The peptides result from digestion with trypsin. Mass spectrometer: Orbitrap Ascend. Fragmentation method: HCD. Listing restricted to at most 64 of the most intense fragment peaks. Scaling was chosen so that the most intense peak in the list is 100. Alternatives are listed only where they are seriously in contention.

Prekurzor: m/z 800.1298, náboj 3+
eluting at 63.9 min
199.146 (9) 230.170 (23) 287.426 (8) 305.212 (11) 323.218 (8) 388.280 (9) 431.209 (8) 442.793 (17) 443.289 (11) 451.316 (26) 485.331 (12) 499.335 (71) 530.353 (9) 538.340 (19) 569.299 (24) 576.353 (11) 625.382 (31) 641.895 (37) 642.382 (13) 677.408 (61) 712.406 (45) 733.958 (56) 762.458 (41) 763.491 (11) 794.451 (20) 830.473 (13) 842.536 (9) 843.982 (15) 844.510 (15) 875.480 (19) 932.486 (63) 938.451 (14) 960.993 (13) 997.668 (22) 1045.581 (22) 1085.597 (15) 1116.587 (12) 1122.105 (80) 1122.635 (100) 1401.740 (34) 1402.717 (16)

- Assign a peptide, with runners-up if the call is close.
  {"[TMTpro]-K[TMTpro]FLPGMAIGYSSSK[TMTpro]": 0.99}

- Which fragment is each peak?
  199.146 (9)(?) 230.170 (23)(?) 287.426 (8)(?) 305.212 (11)(tag ion) 323.218 (8)(?) 388.280 (9)(?) 431.209 (8)(?) 442.793 (17)(b2++) 443.289 (11)(?) 451.316 (26)(y1) 485.331 (12)(?) 499.335 (71)(b3++) 530.353 (9)(?) 538.340 (19)(y2) 569.299 (24)(?) 576.353 (11)(?) 625.382 (31)(y3) 641.895 (37)(b6++) 642.382 (13)(?) 677.408 (61)(b7++) 712.406 (45)(y4) 733.958 (56)(b8++) 762.458 (41)(b9++) 763.491 (11)(?) 794.451 (20)(precursor-NH3+++) 830.473 (13)(?) 842.536 (9)(?) 843.982 (15)(b10++) 844.510 (15)(?) 875.480 (19)(y5) 932.486 (63)(y6) 938.451 (14)(?) 960.993 (13)(?) 997.668 (22)(b3) 1045.581 (22)(y7) 1085.597 (15)(?) 1116.587 (12)(?) 1122.105 (80)(?) 1122.635 (100)(?) 1401.740 (34)(y11) 1402.717 (16)(?)

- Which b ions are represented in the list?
  b2, b3, b6, b7, b8, b9 and b10.

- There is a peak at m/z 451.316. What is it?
  The peak at m/z 451.316 is y1: the last residue (K), charge 1+.